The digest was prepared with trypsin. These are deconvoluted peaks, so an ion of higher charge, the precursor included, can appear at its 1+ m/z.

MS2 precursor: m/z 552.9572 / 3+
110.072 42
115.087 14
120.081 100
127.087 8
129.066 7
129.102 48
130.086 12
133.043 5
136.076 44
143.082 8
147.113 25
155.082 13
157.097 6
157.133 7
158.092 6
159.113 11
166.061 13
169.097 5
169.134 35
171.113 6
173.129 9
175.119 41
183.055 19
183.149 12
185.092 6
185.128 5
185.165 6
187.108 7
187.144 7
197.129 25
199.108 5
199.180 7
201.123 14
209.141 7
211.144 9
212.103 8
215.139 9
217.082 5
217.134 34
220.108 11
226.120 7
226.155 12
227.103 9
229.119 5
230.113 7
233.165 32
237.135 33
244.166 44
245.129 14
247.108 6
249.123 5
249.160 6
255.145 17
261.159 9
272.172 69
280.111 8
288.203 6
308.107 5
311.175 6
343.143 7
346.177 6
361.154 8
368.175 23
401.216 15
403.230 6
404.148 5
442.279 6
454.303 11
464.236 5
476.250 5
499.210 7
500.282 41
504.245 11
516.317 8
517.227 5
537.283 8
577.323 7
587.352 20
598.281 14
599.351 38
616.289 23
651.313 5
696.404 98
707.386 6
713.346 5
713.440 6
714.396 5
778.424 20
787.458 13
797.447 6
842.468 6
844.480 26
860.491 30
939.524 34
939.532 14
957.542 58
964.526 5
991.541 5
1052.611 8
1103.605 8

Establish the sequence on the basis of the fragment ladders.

The uncharged mass of the precursor at m/z 552.9572 (3+) is 1655.850 Da.

The y ladder begins at 19.018 (water plus a proton) and is read from the C-terminus:
y1 175.119: +156.101 = R
y2 272.172: +97.053 = P
y3 401.216: +129.044 = E
y4 500.282: +99.066 = V
y5 599.351: +99.069 = V
y6 696.404: +97.053 = P
y7 797.447: +101.043 = T
Beyond the last y ion, up to the whole peptide (MH+): 859.41 = a gap, left open

b series, N-terminal residue first, counted from a proton (1.007):
b2 237.135: +236.128 = possibly H + V (order not shown)
b3 368.175: +131.040 = M
b5 616.289: +248.114 = possibly F + T (order not shown)
b6 713.346: +97.057 = P

From b 713.346, y 797.447 and the neutral mass: 147.07 = F

These singly charged ions give only part of the sequence: {236.128}M{248.114}PFTPVVEPR.

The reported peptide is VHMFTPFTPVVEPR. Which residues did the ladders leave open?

VH weighs 236.127, for the gap of 236.128.
FT weighs 248.116, for the gap of 248.114.
The whole peptide comes to 1655.849 Da, against 1655.850 measured.

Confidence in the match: 99%
Ions assigned: {"120.081": "F immonium", "696.404": "y6", "272.172": "y2", "110.072": "H immonium", "175.119": "y1", "500.282": "y4", "599.351": "y5", "237.135": "b2", "368.175": "b3", "616.289": "b5", "255.145": "y2-NH3", "401.216": "y3", "598.281": "b5-H2O", "209.141": "a2", "158.092": "y1-NH3", "797.447": "y7", "346.177": "internal FTP", "713.346": "b6", "249.123": "b4-H2O(2+)"}